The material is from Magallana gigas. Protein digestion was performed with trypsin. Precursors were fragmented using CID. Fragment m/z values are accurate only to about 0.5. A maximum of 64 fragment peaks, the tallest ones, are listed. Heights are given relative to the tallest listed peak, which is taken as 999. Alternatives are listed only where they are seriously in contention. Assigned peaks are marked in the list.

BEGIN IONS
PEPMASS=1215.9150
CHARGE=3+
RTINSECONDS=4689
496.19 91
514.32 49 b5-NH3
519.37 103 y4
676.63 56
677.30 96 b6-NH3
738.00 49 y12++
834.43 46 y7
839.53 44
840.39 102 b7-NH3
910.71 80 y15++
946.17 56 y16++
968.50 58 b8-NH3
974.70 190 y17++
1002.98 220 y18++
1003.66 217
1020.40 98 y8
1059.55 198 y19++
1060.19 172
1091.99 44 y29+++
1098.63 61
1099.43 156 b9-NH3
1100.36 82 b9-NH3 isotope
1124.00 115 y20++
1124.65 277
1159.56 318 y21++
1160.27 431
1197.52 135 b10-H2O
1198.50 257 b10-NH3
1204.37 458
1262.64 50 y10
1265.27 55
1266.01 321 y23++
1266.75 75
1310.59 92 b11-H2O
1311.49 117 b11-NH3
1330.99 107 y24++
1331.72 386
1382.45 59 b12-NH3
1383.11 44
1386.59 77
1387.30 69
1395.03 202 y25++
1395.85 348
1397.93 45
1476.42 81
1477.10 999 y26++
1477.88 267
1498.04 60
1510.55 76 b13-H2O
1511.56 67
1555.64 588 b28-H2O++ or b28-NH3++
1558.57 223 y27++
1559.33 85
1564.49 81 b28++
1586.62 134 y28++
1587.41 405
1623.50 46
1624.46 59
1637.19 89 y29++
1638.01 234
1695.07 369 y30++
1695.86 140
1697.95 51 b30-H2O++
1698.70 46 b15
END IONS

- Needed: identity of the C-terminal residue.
  Lysine, i.e. K.

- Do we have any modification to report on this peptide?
  No, nothing to report.

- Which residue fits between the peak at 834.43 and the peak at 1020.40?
  Gap of 185.97 observed, consistent with residue mass 186.08 for tryptophan (W).

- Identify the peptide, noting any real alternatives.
  1. QEDTGYYQMVIAELGGATEDVINKWAEDWVSK (almost certain)

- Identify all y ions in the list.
  y4, y7, y8, y10, y12, y15, y16, y17, y18, y19, y20, y21, y23, y24, y25, y26, y27, y28, y29 and y30.